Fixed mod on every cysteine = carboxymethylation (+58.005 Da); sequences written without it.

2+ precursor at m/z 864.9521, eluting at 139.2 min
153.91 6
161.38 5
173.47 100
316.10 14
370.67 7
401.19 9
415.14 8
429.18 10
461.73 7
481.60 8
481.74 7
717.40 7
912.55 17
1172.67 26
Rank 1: (pyro)-QM(ox)GLQPYPEILVVSR [0.90]
Elemental formula: C78H125N19O23S
Error: -1.2 ppm
Share of listed intensity explained: 33%
Backbone bonds with an ion: 4 of 14
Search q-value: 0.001
Taxon: Homo sapiens
Peak annotations: 316.10 -> b3, 401.19 -> a4, 429.18 -> b4, 912.55 -> y8, 1172.67 -> y10

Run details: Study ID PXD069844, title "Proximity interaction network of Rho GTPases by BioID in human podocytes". The biological material was derived from Homo sapiens. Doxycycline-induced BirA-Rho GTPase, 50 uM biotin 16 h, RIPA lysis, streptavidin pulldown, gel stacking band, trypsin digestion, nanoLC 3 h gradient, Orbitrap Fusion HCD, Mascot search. Sample conditions: material: immortalized podocytes, streptavidin pulldown; treatment: BioID bait Cdc42; genotype: wild type. The proteins underwent trypsin digestion. The instrument used was Orbitrap Fusion.